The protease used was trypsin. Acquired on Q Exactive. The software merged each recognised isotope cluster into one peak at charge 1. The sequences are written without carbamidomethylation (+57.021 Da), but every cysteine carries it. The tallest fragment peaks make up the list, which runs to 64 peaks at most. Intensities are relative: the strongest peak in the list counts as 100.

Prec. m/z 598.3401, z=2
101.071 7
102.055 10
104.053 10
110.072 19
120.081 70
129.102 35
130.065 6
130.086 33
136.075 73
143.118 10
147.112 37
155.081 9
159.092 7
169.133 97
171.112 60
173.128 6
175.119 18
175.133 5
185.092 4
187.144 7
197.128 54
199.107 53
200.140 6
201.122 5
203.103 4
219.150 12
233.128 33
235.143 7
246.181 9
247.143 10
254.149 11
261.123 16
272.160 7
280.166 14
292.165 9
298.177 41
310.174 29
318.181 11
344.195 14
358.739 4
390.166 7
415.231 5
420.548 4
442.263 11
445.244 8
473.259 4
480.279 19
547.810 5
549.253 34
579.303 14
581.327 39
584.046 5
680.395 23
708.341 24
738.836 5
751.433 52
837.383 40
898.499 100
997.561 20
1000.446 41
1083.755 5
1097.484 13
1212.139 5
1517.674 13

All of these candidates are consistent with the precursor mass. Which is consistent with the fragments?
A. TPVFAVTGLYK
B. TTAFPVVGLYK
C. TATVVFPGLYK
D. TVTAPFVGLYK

TPVFAVTGLYK, candidate A. Totals of matched b and y ions: 12 for A, 5 for B, 4 for C and 5 for D.

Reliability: 99%
Assigned peaks: 120.08 imm(F), 129.10 y1-H2O, 130.09 y1-NH3, 136.08 imm(Y), 147.11 y1, 169.13 internal-PV-CO, 171.11 a2, 173.13 internal-VT-CO, 197.13 internal-PV, 199.11 b2, 201.12 internal-VT, 219.15 internal-VF-CO, 247.14 internal-VF, 254.15 internal-AVT-H2O, 272.16 internal-AVT, 280.17 b3-H2O, 292.17 y2-H2O, 298.18 b3, 310.17 y2, 318.18 internal-VFA, 344.20 internal-PVF, 415.23 internal-PVFA, 445.24 b4, 480.28 y4, 547.81 y10++, 581.33 y5, 680.40 y6, 751.43 y7, 898.50 y8, 997.56 y9